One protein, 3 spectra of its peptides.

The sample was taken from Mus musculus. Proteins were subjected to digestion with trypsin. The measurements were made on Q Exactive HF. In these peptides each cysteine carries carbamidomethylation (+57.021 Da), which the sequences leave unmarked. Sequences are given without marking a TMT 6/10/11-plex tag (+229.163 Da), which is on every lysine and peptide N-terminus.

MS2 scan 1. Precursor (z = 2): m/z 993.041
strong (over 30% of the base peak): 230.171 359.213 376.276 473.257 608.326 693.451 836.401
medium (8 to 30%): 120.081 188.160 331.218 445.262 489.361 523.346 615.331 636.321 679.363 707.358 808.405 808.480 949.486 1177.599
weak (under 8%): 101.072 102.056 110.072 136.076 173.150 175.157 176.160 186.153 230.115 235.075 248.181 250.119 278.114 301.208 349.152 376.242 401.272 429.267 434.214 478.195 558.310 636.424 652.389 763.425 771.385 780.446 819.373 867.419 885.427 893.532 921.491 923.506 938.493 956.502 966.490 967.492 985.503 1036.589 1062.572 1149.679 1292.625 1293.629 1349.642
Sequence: ENYAELLDDGFLK
Posterior probability: 0.99
Competing matches: nothing close
Annotated peaks:
- 376.276: y1
- 489.361: y2
- 636.424: y3
- 693.451: y4
- 808.480: y5
- 923.506: y6
- 1036.589: y7
- 1149.679: y8
- 359.213: b1
- 473.257: b2
- 636.321: b3
- 707.358: b4
- 836.401: b5
- 949.486: b6
- 1062.572: b7
- 1177.599: b8
- 1292.625: b9
- 1349.642: b10
- 819.373: b5-NH3
- 331.218: a1
- 445.262: a2
- 608.326: a3
- 679.363: a4
- 808.405: a5
- 921.491: a6
- 250.119: internal NY-CO
- 278.114: internal NY
- 349.152: internal NYA
- 478.195: internal NYAE
- 102.056: immonium E
- 120.081: immonium F
- 136.076: immonium Y
- 230.171: whole tag
- 1293.629: b9 isotope

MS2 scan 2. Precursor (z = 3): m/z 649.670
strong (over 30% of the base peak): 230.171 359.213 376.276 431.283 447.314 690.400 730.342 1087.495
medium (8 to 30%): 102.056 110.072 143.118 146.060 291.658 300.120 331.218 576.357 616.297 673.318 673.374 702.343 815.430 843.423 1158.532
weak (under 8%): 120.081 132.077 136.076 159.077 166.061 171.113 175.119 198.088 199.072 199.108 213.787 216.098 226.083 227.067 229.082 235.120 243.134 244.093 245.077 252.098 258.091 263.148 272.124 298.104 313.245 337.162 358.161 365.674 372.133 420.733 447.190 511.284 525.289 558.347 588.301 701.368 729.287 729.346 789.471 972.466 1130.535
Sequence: EPCGGLEDAVNEAK
Posterior probability: 0.99
Competing matches: nothing close
Annotated peaks:
- 376.276: y1
- 447.314: y2
- 576.357: y3
- 690.400: y4
- 789.471: y5
- 359.213: b1
- 616.297: b3
- 673.318: b4
- 730.342: b5
- 843.423: b6
- 972.466: b7
- 1087.495: b8
- 1158.532: b9
- 558.347: y3-H2O
- 673.374: y4-NH3
- 331.218: a1
- 588.301: a3
- 702.343: a5
- 815.430: a6
- 1130.535: a9
- 143.118: internal GL-CO
- 171.113: internal GL
- 216.098: internal NE-CO
- 226.083: internal NE-H2O
- 227.067: internal ED-H2O
- 243.134: internal LE
- 244.093: internal NE
- 245.077: internal ED
- 258.091: internal PC
- 358.161: internal LED
- 372.133: internal PCGG
- 102.056: immonium E
- 230.171: whole tag

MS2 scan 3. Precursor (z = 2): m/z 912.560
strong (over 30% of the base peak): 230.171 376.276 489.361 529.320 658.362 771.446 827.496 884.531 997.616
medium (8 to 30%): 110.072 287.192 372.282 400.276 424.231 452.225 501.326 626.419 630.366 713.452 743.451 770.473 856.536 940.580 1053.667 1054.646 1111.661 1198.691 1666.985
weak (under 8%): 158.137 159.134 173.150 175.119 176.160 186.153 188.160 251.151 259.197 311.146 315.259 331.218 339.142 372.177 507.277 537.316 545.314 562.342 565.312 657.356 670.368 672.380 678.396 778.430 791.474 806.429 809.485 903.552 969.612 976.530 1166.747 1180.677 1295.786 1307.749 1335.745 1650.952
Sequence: GLEELLIGGSHLK
Posterior probability: 0.99
Competing matches: nothing close
Annotated peaks:
- 376.276: y1
- 489.361: y2
- 626.419: y3
- 713.452: y4
- 770.473: y5
- 827.496: y6
- 940.580: y7
- 1053.667: y8
- 1166.747: y9
- 1295.786: y10
- 287.192: b1
- 400.276: b2
- 529.320: b3
- 658.362: b4
- 771.446: b5
- 884.531: b6
- 997.616: b7
- 1054.646: b8
- 1111.661: b9
- 1198.691: b10
- 1335.745: b11
- 809.485: y6-H2O
- 1180.677: b10-H2O
- 259.197: a1
- 372.282: a2
- 501.326: a3
- 630.366: a4
- 743.451: a5
- 856.536: a6
- 1307.749: a11
- 903.552: precursor-H2O++
- 251.151: internal HL
- 339.142: internal GGSH
- 372.177: internal LEE
- 110.072: immonium H
- 230.171: whole tag
Probably mixed in: TVDNFVALATGEK [z=2] - b3 545.314, y3 562.342, b5 806.429, b7 976.530

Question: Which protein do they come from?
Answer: Collagen alpha-1(VI) chain (Col6a1, Q04857).

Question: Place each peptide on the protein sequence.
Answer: GLEELLIGGSHLK (135-147), EPCGGLEDAVNEAK (166-179), ENYAELLDDGFLK (788-800).

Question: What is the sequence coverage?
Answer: The coverage comes to 40 of 1025 residues, or 4%.